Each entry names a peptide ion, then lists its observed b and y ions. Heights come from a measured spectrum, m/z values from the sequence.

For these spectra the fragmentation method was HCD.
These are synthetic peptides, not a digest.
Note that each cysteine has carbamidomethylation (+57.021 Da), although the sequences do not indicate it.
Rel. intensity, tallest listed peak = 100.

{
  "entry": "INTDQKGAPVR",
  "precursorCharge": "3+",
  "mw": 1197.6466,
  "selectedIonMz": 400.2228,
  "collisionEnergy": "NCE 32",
  "data": [[175.119, 21, "y1"], [186.124, 4, "y3++"], [228.134, 7, "b2"], [274.187, 3, "y2"], [314.200, 5, "y6++"], [371.240, 33, "y3"], [378.230, 6, "y7++"], [435.743, 7, "y8++"], [442.277, 11, "y4"], [486.267, 15, "y9++"], [499.299, 100, "y5"], [543.289, 19, "y10++"], [627.394, 30, "y6"], [755.452, 12, "y7"], [870.479, 11, "y8"]]
}

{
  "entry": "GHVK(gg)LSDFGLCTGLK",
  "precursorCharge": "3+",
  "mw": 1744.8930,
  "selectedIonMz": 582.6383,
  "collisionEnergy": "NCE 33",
  "data": [[147.113, 11, "y1"], [195.088, 38, "b2"], [260.197, 5, "y2"], [268.651, 2, "b4++"], [289.652, 3, "y5++"], [294.156, 22, "b3"], [317.218, 10, "y3"], [325.193, 4, "b5++"], [346.194, 5, "y6++"], [368.709, 3, "b6++"], [418.266, 17, "y4"], [426.222, 3, "b7++"], [448.239, 7, "y8++"], [499.756, 4, "b8++"], [528.267, 3, "b9++"], [536.294, 13, "b4"], [578.297, 48, "y5"], [649.378, 9, "b5"], [691.381, 27, "y6"], [715.348, 2, "b12++"], [736.410, 6, "b6"], [748.402, 100, "y7"], [851.437, 16, "b7"], [895.471, 31, "y8"], [998.505, 4, "b8"], [1010.498, 15, "y9"], [1055.527, 7, "b9"], [1097.530, 15, "y10"], [1210.614, 5, "y11"]]
}

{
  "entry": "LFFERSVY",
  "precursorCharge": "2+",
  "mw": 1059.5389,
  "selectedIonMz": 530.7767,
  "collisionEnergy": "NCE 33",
  "data": [[182.081, 14, "y1"], [261.160, 10, "b2"], [524.283, 6, "y4"], [653.325, 14, "y5"], [780.404, 5, "b6"], [800.394, 100, "y6"], [879.472, 7, "b7"], [947.462, 27, "y7"]]
}

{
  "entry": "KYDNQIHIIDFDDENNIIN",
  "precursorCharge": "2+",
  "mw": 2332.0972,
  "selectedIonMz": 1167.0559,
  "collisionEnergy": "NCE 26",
  "data": [[246.145, 6, "y2"], [292.166, 2, "b2"], [359.229, 1, "y3"], [407.193, 9, "b3"], [473.272, 2, "y4"], [521.235, 1, "b4"], [649.294, 3, "b5"], [716.357, 2, "y6"], [762.378, 13, "b6"], [809.381, 4, "b13++"], [873.902, 4, "b14++"], [899.437, 11, "b7"], [930.924, 11, "b15++"], [987.945, 63, "b16++"], [1012.521, 18, "b8"], [1021.477, 2, "y17++"], [1044.487, 100, "b17++"], [1093.480, 3, "y9"], [1101.029, 66, "b18++"], [1125.605, 17, "b9"], [1240.632, 7, "b10"], [1387.700, 2, "b11"]]
}

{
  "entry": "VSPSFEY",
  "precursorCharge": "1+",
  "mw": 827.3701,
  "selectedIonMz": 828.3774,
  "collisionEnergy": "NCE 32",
  "data": [[182.081, 8, "y1"], [187.108, 8, "b2"], [311.124, 16, "y2"], [371.193, 9, "b4"], [458.192, 16, "y3"], [545.224, 9, "y4"], [642.277, 100, "y5"], [647.304, 8, "b6"], [729.309, 10, "y6"]]
}

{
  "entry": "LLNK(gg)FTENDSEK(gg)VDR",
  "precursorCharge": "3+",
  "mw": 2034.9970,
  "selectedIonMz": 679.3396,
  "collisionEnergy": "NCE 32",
  "data": [[175.119, 64, "y1"], [227.175, 53, "b2"], [290.146, 45, "y2"], [316.180, 6, "y4++"], [341.218, 10, "b3"], [389.214, 56, "y3"], [424.217, 13, "y6++"], [481.731, 6, "y7++"], [538.752, 6, "y8++"], [583.356, 10, "b4"], [631.352, 67, "y4"], [653.797, 11, "y10++"], [727.331, 12, "y11++"], [730.425, 7, "b5"], [760.395, 51, "y5"], [847.427, 100, "y6"], [848.400, 57, "y12++"], [905.422, 34, "y13++"], [961.964, 8, "y14++"], [962.454, 67, "y7"], [1076.497, 69, "y8"], [1205.539, 36, "y9"], [1306.587, 51, "y10"], [1453.655, 48, "y11"]]
}

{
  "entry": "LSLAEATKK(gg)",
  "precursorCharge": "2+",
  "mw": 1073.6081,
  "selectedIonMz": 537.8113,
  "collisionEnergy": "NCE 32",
  "data": [[201.123, 38, "b2"], [261.156, 15, "y1"], [314.207, 10, "b3"], [381.211, 3, "y6++"], [385.245, 6, "b4"], [389.251, 25, "y2"], [437.753, 6, "y7++"], [481.269, 2, "y8++"], [490.298, 29, "y3"], [514.287, 2, "b5"], [561.336, 47, "y4"], [690.378, 73, "y5"], [761.415, 100, "y6"], [874.499, 31, "y7"], [961.531, 30, "y8"]]
}

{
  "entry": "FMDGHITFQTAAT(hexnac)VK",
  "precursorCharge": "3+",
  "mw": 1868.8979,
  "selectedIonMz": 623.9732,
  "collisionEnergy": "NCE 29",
  "data": [[147.113, 27, "y1"], [246.181, 32, "y2"], [279.116, 21, "b2"], [394.143, 5, "b3"], [539.245, 6, "b9++"], [588.224, 85, "b5"], [589.769, 16, "b10++"], [621.345, 18, "y4"], [625.287, 7, "b11++"], [660.806, 6, "b12++"], [692.383, 24, "y5"], [701.308, 100, "b6"], [793.430, 31, "y6"], [802.355, 32, "b7"], [949.424, 37, "b8"], [1077.482, 25, "b9"], [1178.530, 5, "b10"], [1249.567, 9, "b11"], [1320.604, 20, "b12"]]
}

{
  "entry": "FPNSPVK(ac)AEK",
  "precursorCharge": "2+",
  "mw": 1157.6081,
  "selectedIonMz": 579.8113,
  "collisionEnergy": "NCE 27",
  "data": [[147.113, 5, "y1"], [245.128, 10, "b2"], [276.155, 2, "y2"], [347.193, 4, "y3"], [357.213, 3, "y6++"], [359.171, 4, "b3"], [446.203, 8, "b4"], [457.751, 3, "y8++"], [506.277, 100, "y9++"], [517.298, 4, "y4"], [616.366, 2, "y5"], [642.325, 1, "b6"], [713.419, 28, "y6"], [800.451, 17, "y7"], [812.430, 1, "b7"], [883.467, 2, "b8"], [914.494, 34, "y8"], [1011.547, 5, "y9"], [1012.510, 3, "b9"]]
}

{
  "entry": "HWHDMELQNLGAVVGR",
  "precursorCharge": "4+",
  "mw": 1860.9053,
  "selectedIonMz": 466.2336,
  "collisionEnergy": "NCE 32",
  "data": [[175.119, 13, "y1"], [215.642, 4, "y4++"], [231.106, 2, "b3++"], [232.140, 14, "y2"], [288.619, 6, "b4++"], [324.146, 6, "b2"], [331.209, 44, "y3"], [354.140, 4, "b5++"], [418.661, 37, "b6++"], [430.277, 30, "y4"], [457.264, 1, "y9++"], [461.204, 9, "b3"], [475.203, 38, "b7++"], [501.314, 25, "y5"], [539.232, 45, "b8++"], [558.336, 100, "y6"], [576.231, 6, "b4"], [596.254, 37, "b9++"], [652.796, 3, "b10++"], [671.420, 3, "y7"], [681.306, 8, "b11++"], [707.272, 5, "b5"], [836.314, 24, "b6"], [949.398, 16, "b7"], [1077.457, 5, "b8"]]
}